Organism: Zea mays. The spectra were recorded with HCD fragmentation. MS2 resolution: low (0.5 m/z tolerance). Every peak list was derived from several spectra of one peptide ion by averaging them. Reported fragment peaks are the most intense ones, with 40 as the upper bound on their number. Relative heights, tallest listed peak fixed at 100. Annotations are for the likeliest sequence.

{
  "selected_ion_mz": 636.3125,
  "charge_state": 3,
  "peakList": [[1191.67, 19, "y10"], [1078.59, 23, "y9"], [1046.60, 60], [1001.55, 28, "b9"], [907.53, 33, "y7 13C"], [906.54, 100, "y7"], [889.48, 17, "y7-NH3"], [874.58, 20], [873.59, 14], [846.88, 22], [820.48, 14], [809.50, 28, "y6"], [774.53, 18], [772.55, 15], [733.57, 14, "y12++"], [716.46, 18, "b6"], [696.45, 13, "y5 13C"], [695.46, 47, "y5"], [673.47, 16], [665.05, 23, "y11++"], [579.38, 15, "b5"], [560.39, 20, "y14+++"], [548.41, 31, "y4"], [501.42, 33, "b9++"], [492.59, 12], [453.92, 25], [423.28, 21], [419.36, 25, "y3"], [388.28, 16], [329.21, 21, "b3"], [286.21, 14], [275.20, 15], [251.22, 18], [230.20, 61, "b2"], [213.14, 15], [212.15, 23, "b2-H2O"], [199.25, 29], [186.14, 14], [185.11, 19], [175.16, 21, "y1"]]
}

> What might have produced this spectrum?
DNVLHHLGDPNFEMIR
Confidence: high, 99%

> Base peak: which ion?
m/z 906.54 corresponds to y7, i.e. the last 7 residues (PNFEMIR), charge 1+.

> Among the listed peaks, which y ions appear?
y1, y3, y4, y5, y6, y7, y9, y10, y11, y12 and y14.

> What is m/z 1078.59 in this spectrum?
Identity of m/z 1078.59: y9 - the last 9 residues (GDPNFEMIR), charge 1+.